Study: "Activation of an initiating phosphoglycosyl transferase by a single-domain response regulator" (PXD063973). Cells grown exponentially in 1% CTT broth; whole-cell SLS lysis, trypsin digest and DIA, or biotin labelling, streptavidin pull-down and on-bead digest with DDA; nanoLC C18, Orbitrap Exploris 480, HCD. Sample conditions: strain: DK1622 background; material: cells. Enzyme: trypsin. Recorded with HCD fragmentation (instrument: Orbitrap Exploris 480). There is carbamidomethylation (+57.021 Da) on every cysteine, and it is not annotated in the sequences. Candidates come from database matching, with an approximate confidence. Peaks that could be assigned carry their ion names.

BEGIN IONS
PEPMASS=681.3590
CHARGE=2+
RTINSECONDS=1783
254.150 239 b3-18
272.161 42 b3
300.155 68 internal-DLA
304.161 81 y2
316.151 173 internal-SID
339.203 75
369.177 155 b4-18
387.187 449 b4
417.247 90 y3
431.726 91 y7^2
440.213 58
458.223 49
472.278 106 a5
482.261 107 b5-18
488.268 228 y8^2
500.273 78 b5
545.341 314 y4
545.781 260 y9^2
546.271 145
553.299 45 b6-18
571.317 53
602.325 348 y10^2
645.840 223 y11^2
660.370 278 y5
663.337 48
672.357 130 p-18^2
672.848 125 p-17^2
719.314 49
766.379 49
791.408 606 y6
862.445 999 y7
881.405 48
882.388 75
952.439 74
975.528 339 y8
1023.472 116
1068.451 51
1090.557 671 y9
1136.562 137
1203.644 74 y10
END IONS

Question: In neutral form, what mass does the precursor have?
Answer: 1360.703 Da; that is (m/z − 1.00728) times 2.

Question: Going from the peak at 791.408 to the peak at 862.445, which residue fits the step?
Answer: The match is alanine (A): gap 71.037, residue mass 71.037.

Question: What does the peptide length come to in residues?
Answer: It has 12 residues.

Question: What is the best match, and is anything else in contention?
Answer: ASIDLAMDKIER (confidence 99%)

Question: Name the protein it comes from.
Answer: Ribosome hibernation promoting factor (yfiA, Q1DDE8), residues 72 to 83.

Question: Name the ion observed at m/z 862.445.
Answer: m/z 862.445 is labelled y7, which refers to the last 7 residues (AMDKIER), charge 1+.

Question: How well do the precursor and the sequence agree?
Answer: Calculated m/z: 681.3583; error: +1.0 ppm.

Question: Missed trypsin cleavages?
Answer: 1, C-terminal to K9.